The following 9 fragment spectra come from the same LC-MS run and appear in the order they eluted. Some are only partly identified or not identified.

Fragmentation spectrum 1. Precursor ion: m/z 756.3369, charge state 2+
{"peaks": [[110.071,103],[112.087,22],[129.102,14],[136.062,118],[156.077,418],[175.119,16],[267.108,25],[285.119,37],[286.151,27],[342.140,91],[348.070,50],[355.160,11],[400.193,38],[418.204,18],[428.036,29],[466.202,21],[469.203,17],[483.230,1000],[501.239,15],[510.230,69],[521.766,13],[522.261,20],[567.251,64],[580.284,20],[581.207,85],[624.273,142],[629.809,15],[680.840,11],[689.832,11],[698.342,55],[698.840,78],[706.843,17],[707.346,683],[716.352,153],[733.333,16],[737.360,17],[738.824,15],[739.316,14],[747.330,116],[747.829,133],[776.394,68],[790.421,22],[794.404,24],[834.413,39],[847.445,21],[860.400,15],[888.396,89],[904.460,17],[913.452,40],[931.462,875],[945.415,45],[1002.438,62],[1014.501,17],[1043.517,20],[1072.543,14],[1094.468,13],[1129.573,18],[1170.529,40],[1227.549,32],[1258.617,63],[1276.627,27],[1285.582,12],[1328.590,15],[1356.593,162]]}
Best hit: RENT(ph)PPIGGPAGEH
Match probability: 0.99
Peak identities: 110.071 [Imm-H] | 112.087 [Imm-R-NH3] | 156.077 [y1] | 267.108 [y2-H2O] | 285.119 [y2] | 286.151 [b2] | 342.140 [y3] | 355.160 [int(PAGE)] | 400.193 [b3] | 483.230 [b4-H3PO4] | 510.230 [y5] | 567.251 [y6] | 580.284 [b5-H3PO4] | 581.207 [b4] | 624.273 [y7] | 629.809 [b13-H3PO4++] | 707.346 [prec-H3PO4++] | 737.360 [y8] | 747.330 [prec-H2O++] | 747.829 [prec-H2O++ M+1] | 790.421 [b7-H3PO4] | 834.413 [y9] | 847.445 [b8-H3PO4] | 860.400 [a7] | 888.396 [b7] | 904.460 [b9-H3PO4] | 913.452 [y10-H2O] | 931.462 [y10] | 945.415 [b8] | 1002.438 [b9] | 1014.501 [y11-H3PO4] | 1072.543 [b11-H3PO4] | 1094.468 [y11-H2O] | 1129.573 [b12-H3PO4] | 1170.529 [b11] | 1227.549 [b12] | 1258.617 [b13-H3PO4] | 1328.590 [a13] | 1356.593 [b13]

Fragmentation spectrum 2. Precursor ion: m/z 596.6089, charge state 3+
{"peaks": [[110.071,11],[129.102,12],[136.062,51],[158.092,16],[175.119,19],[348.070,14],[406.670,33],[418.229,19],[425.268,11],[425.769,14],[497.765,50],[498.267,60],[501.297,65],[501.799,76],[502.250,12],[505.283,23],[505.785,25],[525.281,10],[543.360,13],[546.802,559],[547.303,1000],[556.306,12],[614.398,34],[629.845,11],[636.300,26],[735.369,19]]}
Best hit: NAQMAEKT(ph)VVSMPSSK
Match probability: 0.60
Other candidates: something unlisted, probability 0.40
Peak identities: 129.102 [y1-H2O] | 158.092 [a2] | 418.229 [y4] | 636.300 [y6] | 735.369 [y7]

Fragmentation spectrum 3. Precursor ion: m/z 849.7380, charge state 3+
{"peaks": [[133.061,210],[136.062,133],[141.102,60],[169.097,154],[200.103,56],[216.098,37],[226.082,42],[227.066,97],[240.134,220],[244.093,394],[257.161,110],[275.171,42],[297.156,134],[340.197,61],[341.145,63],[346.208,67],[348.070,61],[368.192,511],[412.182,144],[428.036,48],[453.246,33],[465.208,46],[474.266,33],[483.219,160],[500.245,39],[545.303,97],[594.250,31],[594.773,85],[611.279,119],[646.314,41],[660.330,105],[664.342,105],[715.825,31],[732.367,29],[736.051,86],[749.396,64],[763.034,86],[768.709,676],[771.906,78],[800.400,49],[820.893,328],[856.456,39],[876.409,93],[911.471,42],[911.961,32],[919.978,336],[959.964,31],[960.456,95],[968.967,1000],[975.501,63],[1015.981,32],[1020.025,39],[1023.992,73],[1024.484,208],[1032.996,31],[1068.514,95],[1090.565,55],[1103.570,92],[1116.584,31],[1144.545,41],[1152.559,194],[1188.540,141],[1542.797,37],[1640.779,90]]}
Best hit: DQPAAQPAQPLNQPHT(ph)IDAQAQK
Match probability: 0.99
Peak identities: 141.102 [int(PA-CO)] | 169.097 [int(PA)] | 200.103 [int(AQ)] | 216.098 [a2] | 226.082 [b2-H2O] | 227.066 [b2-NH3] | 240.134 [int(PAA)] | 244.093 [b2] | 257.161 [y2-H2O] | 275.171 [y2] | 297.156 [int(QPA)] | 341.145 [b3] | 346.208 [y3] | 368.192 [int(QPAA)] | 412.182 [b4] | 453.246 [int(QPLN)] | 465.208 [b5-H2O] | 474.266 [y4] | 483.219 [b5] | 545.303 [y5] | 594.250 [b6-NH3] | 594.773 [y10++] | 611.279 [b6] | 660.330 [y6] | 715.825 [y12++] | 768.709 [y21+++] | 771.906 [y14-H3PO4++] | 820.893 [y14++] | 856.456 [y8-H3PO4] | 876.409 [y15-NH3++] | 919.978 [y17-H3PO4++] | 959.964 [y17-H2O++] | 960.456 [y17-NH3++] | 968.967 [y17++] | 1023.992 [y18-H2O++] | 1024.484 [y18-NH3++] | 1032.996 [y18++] | 1068.514 [y19++] | 1090.565 [y10-H3PO4] | 1103.570 [y21-H3PO4++] | 1152.559 [y21++] | 1188.540 [y10] | 1542.797 [y14-H3PO4] | 1640.779 [y14]

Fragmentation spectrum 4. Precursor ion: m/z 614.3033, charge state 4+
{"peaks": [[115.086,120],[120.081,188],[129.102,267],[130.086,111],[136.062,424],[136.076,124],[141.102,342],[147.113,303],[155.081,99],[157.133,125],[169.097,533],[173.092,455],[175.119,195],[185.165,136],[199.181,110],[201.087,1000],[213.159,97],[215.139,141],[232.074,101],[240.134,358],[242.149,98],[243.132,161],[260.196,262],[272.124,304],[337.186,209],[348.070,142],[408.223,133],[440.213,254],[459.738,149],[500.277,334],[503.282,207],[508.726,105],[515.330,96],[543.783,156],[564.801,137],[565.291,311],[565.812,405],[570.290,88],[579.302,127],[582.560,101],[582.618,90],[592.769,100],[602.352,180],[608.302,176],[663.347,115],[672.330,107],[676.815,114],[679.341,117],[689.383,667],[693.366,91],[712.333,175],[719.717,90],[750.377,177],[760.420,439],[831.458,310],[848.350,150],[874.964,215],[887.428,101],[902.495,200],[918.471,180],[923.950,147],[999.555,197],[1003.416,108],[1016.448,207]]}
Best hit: AEAPAPAPSES(ph)KPAAPAAASVQDIK
Match probability: 0.55
Other candidates: AEAPAPAPS(ph)ESKPAAPAAASVQDIK, probability 0.45
The peaks do not settle the modification site.
Peak identities, taking the likeliest candidate: 129.102 [y1-H2O] | 130.086 [y1-NH3] | 141.102 [int(AP-CO)] | 147.113 [y1] | 169.097 [int(AP)] | 173.092 [a2] | 201.087 [b2] | 240.134 [int(APA)] | 260.196 [y2] | 272.124 [b3] | 337.186 [int(APAP)] | 408.223 [int(PAAPA)] | 440.213 [b5] | 500.277 [y10++] | 503.282 [y4] | 602.352 [y5] | 608.302 [b7] | 672.330 [y20+++] | 679.341 [b15-H3PO4++] | 689.383 [y6] | 760.420 [y7] | 831.458 [y8] | 874.964 [y18-H3PO4++] | 902.495 [y9] | 923.950 [y18++] | 999.555 [y10]

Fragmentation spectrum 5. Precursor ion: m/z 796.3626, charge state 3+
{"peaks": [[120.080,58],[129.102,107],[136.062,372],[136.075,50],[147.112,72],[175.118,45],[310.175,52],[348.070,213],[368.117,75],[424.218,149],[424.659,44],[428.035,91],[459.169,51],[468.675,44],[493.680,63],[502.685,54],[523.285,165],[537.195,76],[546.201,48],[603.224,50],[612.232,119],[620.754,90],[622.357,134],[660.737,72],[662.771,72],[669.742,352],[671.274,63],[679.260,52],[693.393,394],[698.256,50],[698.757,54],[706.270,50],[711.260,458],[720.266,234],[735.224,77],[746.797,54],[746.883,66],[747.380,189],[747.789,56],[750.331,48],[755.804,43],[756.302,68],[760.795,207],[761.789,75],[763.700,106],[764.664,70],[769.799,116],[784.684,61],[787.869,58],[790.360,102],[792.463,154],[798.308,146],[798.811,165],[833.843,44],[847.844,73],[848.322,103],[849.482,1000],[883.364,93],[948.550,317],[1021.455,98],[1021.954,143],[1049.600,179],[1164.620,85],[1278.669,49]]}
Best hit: (ac)-M(ox)RHGDIS(ph)SSNDTVGVAVVNYK
Match probability: 0.65
Other candidates: (ac)-M(ox)RHGDISS(ph)SNDTVGVAVVNYK, probability 0.15; (ac)-M(ox)RHGDISSS(ph)NDTVGVAVVNYK, probability 0.15
The peaks do not settle the modification site.
Peak identities, taking the likeliest candidate: 129.102 [y1-H2O] | 136.075 [Imm-Y] | 147.112 [y1] | 310.175 [y2] | 424.218 [y3] | 459.169 [b7-H2O++] | 502.685 [b8-H2O++] | 523.285 [y4] | 546.201 [b9-H2O++] | 603.224 [b10-H2O++] | 612.232 [b10++] | 620.754 [b11-H3PO4++] | 622.357 [y5] | 660.737 [b11-H2O++] | 669.742 [b11++] | 671.274 [b12-H3PO4++] | 693.393 [y6] | 711.260 [b12-H2O++] | 720.266 [b12++] | 750.331 [b6-H2O] | 760.795 [b13-H2O++] | 763.700 [prec-H3PO4+++] | 769.799 [b13++] | 790.360 [prec-H2O+++] | 792.463 [y7] | 798.308 [b14++] | 798.811 [b14++ M+1] | 847.844 [b15++] | 849.482 [y8] | 883.364 [b16++] | 948.550 [y9] | 1021.455 [y19++] | 1021.954 [y19++ M+1] | 1049.600 [y10] | 1164.620 [y11] | 1278.669 [y12]

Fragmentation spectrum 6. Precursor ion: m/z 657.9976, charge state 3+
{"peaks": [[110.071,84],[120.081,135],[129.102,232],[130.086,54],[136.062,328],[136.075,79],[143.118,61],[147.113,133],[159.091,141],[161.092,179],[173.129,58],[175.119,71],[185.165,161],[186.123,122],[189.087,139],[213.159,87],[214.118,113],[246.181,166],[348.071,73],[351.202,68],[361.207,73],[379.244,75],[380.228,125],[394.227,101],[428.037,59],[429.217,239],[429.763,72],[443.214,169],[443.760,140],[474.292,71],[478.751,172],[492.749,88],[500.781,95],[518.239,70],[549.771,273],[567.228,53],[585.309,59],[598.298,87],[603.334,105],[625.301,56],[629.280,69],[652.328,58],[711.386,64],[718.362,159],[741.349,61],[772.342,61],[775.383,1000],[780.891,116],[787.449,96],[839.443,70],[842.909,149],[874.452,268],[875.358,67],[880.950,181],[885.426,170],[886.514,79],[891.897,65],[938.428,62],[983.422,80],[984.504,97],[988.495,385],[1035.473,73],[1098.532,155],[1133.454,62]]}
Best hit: IKHPS(ph)EIVNVGDEIDVK
Match probability: 0.99
Peak identities: 110.071 [Imm-H] | 129.102 [y1-H2O] | 130.086 [y1-NH3] | 147.113 [y1] | 185.165 [int(IV-CO)] | 186.123 [int(VN-CO)] | 213.159 [int(IV)] | 214.118 [int(VN)] | 246.181 [y2] | 361.207 [y3] | 379.244 [b3] | 394.227 [b7-H3PO4++] | 429.217 [y8-NH3++] | 443.214 [b7++] | 443.760 [b8-H3PO4++] | 474.292 [y4] | 492.749 [b8++] | 500.781 [b9-H3PO4++] | 549.771 [b9++] | 603.334 [y5] | 652.328 [prec-NH3+++] | 718.362 [y6] | 772.342 [b6] | 775.383 [y7] | 787.449 [b7-H3PO4] | 874.452 [y8] | 885.426 [b7] | 886.514 [b8-H3PO4] | 988.495 [y9] | 1098.532 [b9]

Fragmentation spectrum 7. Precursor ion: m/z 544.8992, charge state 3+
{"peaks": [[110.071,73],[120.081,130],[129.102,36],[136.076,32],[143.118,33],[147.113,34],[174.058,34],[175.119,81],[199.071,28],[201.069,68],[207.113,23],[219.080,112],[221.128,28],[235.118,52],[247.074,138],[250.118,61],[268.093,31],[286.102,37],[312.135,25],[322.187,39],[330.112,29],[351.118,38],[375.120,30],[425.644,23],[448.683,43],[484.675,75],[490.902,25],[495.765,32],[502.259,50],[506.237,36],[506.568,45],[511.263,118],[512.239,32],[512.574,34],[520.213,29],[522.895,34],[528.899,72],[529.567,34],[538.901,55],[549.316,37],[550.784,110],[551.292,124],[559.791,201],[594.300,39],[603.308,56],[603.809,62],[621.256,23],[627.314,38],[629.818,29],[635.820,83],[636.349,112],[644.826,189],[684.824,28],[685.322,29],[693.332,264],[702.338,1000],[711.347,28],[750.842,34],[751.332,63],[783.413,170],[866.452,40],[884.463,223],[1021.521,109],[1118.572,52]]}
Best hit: MDT(ph)SPHTFSNLFR
Match probability: 0.55
Other candidates: MDTS(ph)PHTFSNLFR, probability 0.45
The peaks do not settle the modification site.
Peak identities, taking the likeliest candidate: 110.071 [Imm-H] | 120.081 [Imm-F] | 175.119 [y1] | 219.080 [a2] | 235.118 [int(PH)] | 247.074 [b2] | 322.187 [y2] | 330.112 [b3-H3PO4] | 375.120 [b6++] | 425.644 [b7++] | 502.259 [y8-H2O++] | 511.263 [y8++] | 512.239 [prec-H3PO4+++] | 512.574 [prec-H3PO4+++ M+1] | 538.901 [prec-H2O+++] | 549.316 [y4] | 550.784 [y9-H2O++] | 559.791 [y9++] | 594.300 [y10-H2O++] | 603.308 [y10++] | 603.809 [y10++ M+1] | 636.349 [y5] | 644.826 [y11-H3PO4++] | 702.338 [y12-H3PO4++] | 751.332 [y12++] | 783.413 [y6] | 866.452 [y7-H2O] | 884.463 [y7] | 1021.521 [y8] | 1118.572 [y9]

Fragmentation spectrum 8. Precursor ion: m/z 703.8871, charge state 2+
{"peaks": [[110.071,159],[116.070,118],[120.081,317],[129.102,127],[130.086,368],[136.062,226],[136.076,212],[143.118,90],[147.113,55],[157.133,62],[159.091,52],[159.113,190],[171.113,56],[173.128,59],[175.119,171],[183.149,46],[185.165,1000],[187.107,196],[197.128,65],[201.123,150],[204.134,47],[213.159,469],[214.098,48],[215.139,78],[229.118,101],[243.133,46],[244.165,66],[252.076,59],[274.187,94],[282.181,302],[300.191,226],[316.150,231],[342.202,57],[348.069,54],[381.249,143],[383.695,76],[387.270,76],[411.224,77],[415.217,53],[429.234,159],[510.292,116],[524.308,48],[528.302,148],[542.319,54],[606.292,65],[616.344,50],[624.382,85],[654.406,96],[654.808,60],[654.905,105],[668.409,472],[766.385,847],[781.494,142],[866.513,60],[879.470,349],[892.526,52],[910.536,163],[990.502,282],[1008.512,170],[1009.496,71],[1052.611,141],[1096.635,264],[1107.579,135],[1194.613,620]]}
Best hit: VISVELPTT(ph)IVR
Match probability: 0.50
Other candidates: VISVELPT(ph)TIVR, probability 0.50
The peaks do not settle the modification site.
Peak identities, taking the likeliest candidate: 159.113 [int(SV-CO)] | 173.128 [int(IS-CO)] | 175.119 [y1] | 185.165 [a2] | 187.107 [int(SV)] | 201.123 [int(IS)] | 213.159 [b2] | 215.139 [int(EL-CO)] | 229.118 [int(VE)] | 243.133 [int(EL)] | 274.187 [y2] | 282.181 [b3-H2O] | 300.191 [b3] | 316.150 [int(SVE)] | 342.202 [int(VEL)] | 381.249 [b4-H2O] | 383.695 [y6++] | 387.270 [y3] | 429.234 [int(ISVE)] | 510.292 [b5-H2O] | 528.302 [b5] | 668.409 [y6-H3PO4] | 766.385 [y6] | 781.494 [y7-H3PO4] | 879.470 [y7] | 910.536 [y8-H3PO4] | 990.502 [y8-H2O] | 1008.512 [y8] | 1096.635 [y10-H3PO4] | 1107.579 [y9] | 1194.613 [y10]

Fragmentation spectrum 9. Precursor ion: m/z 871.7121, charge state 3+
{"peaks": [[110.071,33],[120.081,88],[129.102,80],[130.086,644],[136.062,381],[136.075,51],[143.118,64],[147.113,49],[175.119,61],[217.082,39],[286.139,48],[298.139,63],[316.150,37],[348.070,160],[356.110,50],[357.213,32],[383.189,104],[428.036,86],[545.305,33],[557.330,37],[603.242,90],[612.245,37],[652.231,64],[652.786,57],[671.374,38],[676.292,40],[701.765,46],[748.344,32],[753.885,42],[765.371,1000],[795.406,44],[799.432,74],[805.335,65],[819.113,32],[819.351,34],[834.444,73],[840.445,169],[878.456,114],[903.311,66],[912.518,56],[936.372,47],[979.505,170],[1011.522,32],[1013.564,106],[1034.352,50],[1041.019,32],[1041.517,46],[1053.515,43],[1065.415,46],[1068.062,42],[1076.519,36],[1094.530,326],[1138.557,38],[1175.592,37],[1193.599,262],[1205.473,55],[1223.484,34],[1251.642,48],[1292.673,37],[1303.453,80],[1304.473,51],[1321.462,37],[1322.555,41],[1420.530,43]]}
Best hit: SKEDS(ph)FEMEGTVVDTLPNTMFR
Match probability: 0.55
Other candidates: S(ph)KEDSFEMEGTVVDTLPNTMFR, probability 0.45
The peaks do not settle the modification site.
Peak identities, taking the likeliest candidate: 120.081 [Imm-F] | 175.119 [y1] | 217.082 [int(DT)] | 298.139 [int(VDT-H2O)] | 316.150 [int(VDT)] | 357.213 [int(GTVV)] | 383.189 [y6++] | 612.245 [b11-H3PO4++] | 652.231 [b11-H2O++] | 676.292 [b6-H3PO4] | 701.765 [b12-H2O++] | 748.344 [y6-NH3] | 765.371 [y6] | 805.335 [b7-H3PO4] | 819.351 [b15-H3PO4++] | 878.456 [y7] | 903.311 [b7] | 936.372 [b8-H3PO4] | 979.505 [y8] | 1034.352 [b8] | 1065.415 [b9-H3PO4] | 1076.519 [y9-H2O] | 1094.530 [y9] | 1175.592 [y10-H2O] | 1193.599 [y10] | 1223.484 [b11-H3PO4] | 1292.673 [y11] | 1303.453 [b11-H2O] | 1321.462 [b11] | 1322.555 [b12-H3PO4] | 1420.530 [b12]

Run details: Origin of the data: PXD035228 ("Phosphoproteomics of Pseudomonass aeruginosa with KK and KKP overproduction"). The sample was sourced from Pseudomonas aeruginosa PAO1. LB cultures with L-arabinose induction; urea lysis, trypsin digestion, reduction/alkylation, phosphopeptide enrichment; nano-LC (EASY-nLC 1000, 15 cm C18) with data-dependent MS/MS on Q Exactive Plus/HF; MaxQuant search. Experimental condition: strain: PAO1; genotype: overexpression of pfkA-pfkB-pfpC (KKP) from pHERD20T; treatment: L-arabinose induction; medium: LB with ampicillin. Enzyme used for proteolysis: trypsin. The mass spectrometer used was Q Exactive HF, with HCD as the fragmentation method.